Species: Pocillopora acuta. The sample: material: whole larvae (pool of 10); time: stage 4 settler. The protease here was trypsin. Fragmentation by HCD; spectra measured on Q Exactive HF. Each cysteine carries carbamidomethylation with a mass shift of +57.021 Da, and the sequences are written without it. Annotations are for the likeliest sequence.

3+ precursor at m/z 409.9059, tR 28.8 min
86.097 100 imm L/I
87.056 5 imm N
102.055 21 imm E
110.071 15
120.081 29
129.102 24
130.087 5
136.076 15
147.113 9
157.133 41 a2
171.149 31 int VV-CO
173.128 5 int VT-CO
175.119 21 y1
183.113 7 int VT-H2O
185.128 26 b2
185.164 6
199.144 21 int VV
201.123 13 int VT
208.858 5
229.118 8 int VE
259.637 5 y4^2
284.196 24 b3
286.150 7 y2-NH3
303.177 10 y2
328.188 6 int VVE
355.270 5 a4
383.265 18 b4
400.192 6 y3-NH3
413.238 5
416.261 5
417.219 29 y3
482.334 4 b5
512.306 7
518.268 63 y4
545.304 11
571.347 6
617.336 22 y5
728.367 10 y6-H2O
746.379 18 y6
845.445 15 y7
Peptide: ALVVVEVTNQR - near certain
Calculated monoisotopic mass: 1226.6983 Da
Explained intensity: 79%
Bonds covered: 9 of 10
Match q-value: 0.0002
Source protein: Uncharacterized protein (pdam_00001018, A0A3M6T619)
Location: 2629-2639
Observed mass: 1226.696 Da
Order not shown by the fragments: A1-L2